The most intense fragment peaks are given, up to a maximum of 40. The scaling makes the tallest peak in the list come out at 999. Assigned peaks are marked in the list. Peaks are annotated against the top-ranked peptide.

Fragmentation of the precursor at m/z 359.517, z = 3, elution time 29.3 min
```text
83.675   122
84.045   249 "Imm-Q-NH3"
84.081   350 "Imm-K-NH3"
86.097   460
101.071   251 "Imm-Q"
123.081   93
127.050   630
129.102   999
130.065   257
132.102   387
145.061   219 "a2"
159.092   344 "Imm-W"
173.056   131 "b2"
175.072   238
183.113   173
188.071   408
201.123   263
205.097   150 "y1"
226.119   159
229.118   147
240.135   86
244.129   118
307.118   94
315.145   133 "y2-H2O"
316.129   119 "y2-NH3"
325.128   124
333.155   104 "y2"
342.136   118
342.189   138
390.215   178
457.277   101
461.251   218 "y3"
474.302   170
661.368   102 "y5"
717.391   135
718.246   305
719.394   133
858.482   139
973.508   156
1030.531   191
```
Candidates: {"GDDKTVKQW": 0.99}
Chemical formula: C47H73N13O16
Source protein: DDB1- and CUL4-associated factor 13 (DCAF13, Q9NV06)
Order not shown by the fragments: G1-D2, D3-K4, T5-V6

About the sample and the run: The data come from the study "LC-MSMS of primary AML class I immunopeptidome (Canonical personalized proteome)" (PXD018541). Taxonomy: Homo sapiens. The study sought tumor-specific antigens for an anti-leukemia vaccine by deep profiling of MHC class I-presented peptides from primary acute myeloid leukemia samples of 19 patients. Immunopeptidomes were searched against personalized canonical proteomes derived from each patient's RNA sequencing. One patient sample was expanded as a xenograft tumor in immunodeficient mice. Recorded for this sample: material: leukemic blasts; clinical group: acute myeloid leukemia; extract: MHC class I peptides. The peptides went into the measurement without being digested by a protease. For these measurements the instrument was Q Exactive HF.